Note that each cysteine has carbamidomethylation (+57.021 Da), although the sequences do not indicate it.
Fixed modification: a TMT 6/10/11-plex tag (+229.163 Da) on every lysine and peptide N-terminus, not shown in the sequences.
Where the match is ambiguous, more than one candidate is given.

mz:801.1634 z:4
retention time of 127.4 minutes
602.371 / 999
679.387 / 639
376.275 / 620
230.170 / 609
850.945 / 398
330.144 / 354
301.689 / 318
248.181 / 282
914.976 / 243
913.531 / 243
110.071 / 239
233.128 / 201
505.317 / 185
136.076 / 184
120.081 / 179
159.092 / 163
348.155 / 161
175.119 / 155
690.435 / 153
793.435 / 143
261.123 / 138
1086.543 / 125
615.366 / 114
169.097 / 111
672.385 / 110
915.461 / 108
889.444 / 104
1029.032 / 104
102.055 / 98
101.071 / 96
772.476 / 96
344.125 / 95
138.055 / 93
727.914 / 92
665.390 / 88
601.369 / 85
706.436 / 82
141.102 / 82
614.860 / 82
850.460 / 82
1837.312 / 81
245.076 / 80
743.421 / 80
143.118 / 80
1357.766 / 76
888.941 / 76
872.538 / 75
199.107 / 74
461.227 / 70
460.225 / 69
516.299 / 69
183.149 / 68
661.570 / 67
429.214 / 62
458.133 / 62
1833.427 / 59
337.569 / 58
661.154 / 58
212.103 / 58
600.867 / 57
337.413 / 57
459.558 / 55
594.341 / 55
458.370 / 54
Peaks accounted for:
mz,ion
101.07,imm Q
102.06,imm E
120.08,imm F
230.17,intact tag
245.08,internal-DE
301.69,y3 2+
344.13,internal-PMD
376.28,y1
505.32,y2
602.37,y3
614.86,b9 2+
615.37,b9 2+ M+1
679.39,b10 2+
727.91,b11 2+
772.48,y5
793.44,b12 2+
850.95,b13 2+
914.98,b14 2+
1029.03,b16 2+
1086.54,b17 2+
1357.77,b10
Interpretation: TTFPRPVTVEPMDQLDDEEGLPEK (99%)
Calculated monoisotopic mass: 3200.6317 Da | Error: -2.2 ppm | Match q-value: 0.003 | Residues whose order the peaks leave open: T1-V9, L15-D16, G20-L21

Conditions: Sample species: Mus musculus. Sample details: material: primary lung fibroblasts; tmt channels: control, hypoosmotic, hyperosmotic, low temperature, high temperature (duplicates) mixed in one run. Protein digestion was performed with trypsin. Peptides were fragmented with HCD and the spectra were recorded on Q Exactive.